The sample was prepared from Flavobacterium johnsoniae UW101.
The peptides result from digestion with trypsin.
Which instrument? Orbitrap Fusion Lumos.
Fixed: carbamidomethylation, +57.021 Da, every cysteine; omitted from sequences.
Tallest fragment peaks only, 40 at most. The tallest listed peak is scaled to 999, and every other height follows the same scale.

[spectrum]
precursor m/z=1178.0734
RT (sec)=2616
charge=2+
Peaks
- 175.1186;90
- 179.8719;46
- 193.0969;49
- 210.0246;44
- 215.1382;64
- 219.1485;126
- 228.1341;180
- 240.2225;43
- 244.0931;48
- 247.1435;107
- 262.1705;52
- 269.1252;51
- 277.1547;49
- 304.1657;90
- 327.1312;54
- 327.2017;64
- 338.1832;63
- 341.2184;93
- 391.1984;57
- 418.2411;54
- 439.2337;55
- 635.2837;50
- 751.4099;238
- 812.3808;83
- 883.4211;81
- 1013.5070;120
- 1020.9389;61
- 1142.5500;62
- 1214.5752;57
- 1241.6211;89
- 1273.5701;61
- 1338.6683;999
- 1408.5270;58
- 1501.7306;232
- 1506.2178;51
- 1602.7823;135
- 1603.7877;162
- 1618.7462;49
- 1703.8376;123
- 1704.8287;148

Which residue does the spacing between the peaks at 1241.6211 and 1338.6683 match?
The gap is 97.0472, which matches proline (P), residue mass 97.0528.

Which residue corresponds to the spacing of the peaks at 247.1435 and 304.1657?
The separation is 57.0222, consistent with glycine (G) at residue mass 57.0215.

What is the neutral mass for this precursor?
M = (m/z − 1.00728) × 2 = 2354.132 Da.

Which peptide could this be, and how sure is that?
1. FVGYNATTYPVEFDAYVAATR: almost certain

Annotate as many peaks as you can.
{"y12": 1338.6683, "y7": 751.4099, "y13": 1501.7306, "y14 13C": 1603.7877, "y15 13C": 1704.8287, "y14": 1602.7823, "a2": 219.1485, "y15": 1703.8376, "y9": 1013.5070, "b2": 247.1435, "b3": 304.1657, "y1": 175.1186, "y11": 1241.6211, "y10": 1142.5500, "y4": 418.2411, "b6-NH3": 635.2837}

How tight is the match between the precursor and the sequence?
The m/z should be 1178.0682 in theory, so the error is +4.4 ppm.

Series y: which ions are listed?
y1, y4, y7, y9, y10, y11, y12, y13, y14 and y15.

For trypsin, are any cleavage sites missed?
No missed sites.